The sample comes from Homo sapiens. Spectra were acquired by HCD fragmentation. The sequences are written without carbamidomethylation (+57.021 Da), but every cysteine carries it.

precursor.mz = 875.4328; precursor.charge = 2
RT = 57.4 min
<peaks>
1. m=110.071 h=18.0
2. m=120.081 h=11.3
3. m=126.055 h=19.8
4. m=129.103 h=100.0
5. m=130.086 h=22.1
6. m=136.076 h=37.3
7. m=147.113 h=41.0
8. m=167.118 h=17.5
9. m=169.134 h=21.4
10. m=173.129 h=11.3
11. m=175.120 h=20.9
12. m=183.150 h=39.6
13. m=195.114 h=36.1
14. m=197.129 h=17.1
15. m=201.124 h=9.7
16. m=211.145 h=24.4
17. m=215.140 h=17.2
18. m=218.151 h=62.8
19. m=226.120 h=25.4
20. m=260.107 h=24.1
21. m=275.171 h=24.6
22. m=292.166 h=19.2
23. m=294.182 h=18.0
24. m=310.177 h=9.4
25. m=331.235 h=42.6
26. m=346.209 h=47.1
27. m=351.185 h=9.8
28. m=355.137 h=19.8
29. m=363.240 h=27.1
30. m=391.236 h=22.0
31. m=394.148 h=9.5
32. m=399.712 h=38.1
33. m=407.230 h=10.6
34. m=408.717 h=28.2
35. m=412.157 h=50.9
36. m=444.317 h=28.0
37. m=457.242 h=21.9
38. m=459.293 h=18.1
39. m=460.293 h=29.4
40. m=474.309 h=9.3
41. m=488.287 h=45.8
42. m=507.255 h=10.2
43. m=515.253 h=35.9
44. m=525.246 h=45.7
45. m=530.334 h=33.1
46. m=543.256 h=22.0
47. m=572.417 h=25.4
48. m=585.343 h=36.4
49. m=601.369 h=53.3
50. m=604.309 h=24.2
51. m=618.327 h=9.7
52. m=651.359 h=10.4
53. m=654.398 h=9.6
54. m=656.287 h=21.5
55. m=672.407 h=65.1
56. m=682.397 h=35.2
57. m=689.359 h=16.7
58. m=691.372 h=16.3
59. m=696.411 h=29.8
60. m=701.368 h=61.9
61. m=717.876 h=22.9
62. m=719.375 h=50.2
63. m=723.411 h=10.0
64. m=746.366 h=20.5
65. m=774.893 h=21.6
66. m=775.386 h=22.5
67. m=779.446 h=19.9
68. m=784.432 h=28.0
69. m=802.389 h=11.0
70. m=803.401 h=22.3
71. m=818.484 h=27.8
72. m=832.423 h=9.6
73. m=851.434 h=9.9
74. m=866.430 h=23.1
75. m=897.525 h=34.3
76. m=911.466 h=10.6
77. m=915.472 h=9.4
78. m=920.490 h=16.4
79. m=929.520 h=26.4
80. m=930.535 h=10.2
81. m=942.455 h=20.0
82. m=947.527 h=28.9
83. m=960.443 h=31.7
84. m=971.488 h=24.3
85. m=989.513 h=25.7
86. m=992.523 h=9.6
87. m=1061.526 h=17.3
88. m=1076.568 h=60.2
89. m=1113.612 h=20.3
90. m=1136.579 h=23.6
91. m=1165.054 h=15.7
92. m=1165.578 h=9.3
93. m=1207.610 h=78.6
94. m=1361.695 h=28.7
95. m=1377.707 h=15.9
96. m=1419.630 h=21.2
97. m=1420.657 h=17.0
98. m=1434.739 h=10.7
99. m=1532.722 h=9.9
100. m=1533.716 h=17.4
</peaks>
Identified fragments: 147.113: y1 | 218.151: y2 | 331.235: y3 | 444.317: y4 | 572.417: y5 | 818.484: y7 | 947.527: y8 | 1076.568: y9 | 1207.610: y10 | 604.309: y10++ | 1377.707: y12 | 689.359: y12++ | 1434.739: y13 | 717.876: y13++ | 774.893: y15++ | 803.401: y16++ | 543.256: b8 | 1419.630: b15 | 1532.722: b16 | 802.389: b17++ | 129.103: y1-H2O | 130.086: y1-NH3 | 201.124: y2-NH3 | 929.520: y8-H2O | 355.137: b6-H2O | 412.157: b7-H2O | 525.246: b8-H2O | 656.287: b9-H2O | 866.430: p-H2O++ | 1533.716: b16 iso1
Hits:
- SGGGGGGLMEEMN(deam)KLLAK - 0.99
Intensity explained: 36% | Measured neutral mass: 1748.851 Da